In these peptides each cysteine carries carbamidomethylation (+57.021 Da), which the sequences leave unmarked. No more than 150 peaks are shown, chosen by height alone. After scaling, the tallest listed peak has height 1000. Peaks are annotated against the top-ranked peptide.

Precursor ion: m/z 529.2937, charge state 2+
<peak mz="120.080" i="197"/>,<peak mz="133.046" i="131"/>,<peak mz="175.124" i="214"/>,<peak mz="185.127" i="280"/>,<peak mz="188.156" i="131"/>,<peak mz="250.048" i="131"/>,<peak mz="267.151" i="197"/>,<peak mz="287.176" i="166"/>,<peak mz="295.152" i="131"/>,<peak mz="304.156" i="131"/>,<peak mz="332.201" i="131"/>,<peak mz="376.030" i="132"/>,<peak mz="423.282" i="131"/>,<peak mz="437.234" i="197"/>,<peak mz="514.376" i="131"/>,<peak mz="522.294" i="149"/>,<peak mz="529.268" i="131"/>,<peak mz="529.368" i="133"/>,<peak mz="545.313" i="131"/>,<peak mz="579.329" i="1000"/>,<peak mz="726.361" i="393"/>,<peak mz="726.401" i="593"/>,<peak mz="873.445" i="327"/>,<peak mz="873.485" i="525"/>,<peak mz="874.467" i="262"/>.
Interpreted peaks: 522.294 y4, 579.329 y5, 726.401 y6, 873.445 y7, 437.234 y7^2, 185.127 b2, 332.201 b3, 120.080 F immonium
Putative IDs:
  ALFFGLFSR: 98%
Theoretical neutral mass: 1056.5757 Da
Explained intensity: 47%
Bonds covered: 4 of 8
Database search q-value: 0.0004
Measured neutral mass: 1056.573 Da
Residues whose order the peaks leave open: A1-L2, L6-R9

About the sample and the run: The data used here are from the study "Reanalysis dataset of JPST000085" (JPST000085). The biological source of the sample is Homo sapiens. Deep single-shot proteome profiling of a human induced pluripotent stem cell line using a two-meter monolithic silica C18 capillary column without prefractionation. There are no experimental groups; runs appear to be repeated analyses of three samples. Experimental condition: strain: 585A1 induced pluripotent stem cell line; material: cells. Protein cleavage by trypsin. The experiment used TripleTOF 5600 as its mass spectrometer.